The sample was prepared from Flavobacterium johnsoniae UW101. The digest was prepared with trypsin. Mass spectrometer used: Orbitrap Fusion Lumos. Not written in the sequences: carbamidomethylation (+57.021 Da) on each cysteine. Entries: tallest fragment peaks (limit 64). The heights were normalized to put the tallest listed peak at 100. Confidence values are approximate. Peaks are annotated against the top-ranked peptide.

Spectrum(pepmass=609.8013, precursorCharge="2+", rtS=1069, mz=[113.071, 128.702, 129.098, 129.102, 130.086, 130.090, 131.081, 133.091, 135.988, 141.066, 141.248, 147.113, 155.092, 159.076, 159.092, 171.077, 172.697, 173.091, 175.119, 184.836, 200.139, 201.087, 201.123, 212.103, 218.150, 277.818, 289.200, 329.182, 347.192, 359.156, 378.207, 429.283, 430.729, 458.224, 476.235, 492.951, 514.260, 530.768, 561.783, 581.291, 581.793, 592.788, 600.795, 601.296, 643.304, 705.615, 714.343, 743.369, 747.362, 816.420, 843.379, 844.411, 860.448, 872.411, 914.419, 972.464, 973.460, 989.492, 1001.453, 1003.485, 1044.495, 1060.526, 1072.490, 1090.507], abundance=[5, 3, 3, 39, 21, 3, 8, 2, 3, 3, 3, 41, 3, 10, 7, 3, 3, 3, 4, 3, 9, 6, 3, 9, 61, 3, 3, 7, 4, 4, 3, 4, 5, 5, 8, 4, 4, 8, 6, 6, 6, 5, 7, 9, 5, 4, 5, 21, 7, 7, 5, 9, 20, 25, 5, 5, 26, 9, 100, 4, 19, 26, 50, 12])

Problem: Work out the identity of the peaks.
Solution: b9 = 1001.453; y2 = 218.150; b10 = 1072.490; y1 = 147.113; y1-H2O = 129.102; a9 = 973.460; y9 = 1060.526; b8 = 872.411; b7 = 743.369; y1-NH3 = 130.086; y7 = 860.448; a10 = 1044.495; b2 = 159.076; b3-H2O = 212.103; a8 = 844.411; y8 = 989.492; y2-H2O = 200.139; precursor-H2O++ isotope = 601.296; y4 = 476.235; a2 = 131.081; y9++ = 530.768; y6 = 747.362; precursor-H2O++ = 600.795; y3-H2O = 329.182; y10++ isotope = 581.793; int. AE = 201.087; y10++ = 581.291; y7++ = 430.729; y4-H2O = 458.224; y8-NH3 = 972.464; b4 = 359.156; y3 = 347.192; int. EIRD = 514.260; b2-H2O = 141.066; y2-NH3 = 201.123; int. TA = 173.091

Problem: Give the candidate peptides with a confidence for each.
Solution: GTAEIRDEEAK
Match confidence: 99%

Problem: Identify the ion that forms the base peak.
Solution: mz=1001.453; ion=b9; description=the first 9 residues (GTAEIRDEE), charge 1+

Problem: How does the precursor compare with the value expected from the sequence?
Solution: Since the calculated m/z is 609.8017, the error works out to -0.6 ppm.

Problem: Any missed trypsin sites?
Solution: Uncut after R6; total 1.

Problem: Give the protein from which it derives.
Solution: Candidate deacetylase Carbohydrate esterase family 14 (Fjoh_4717, A5FAR1), residues 47 to 57.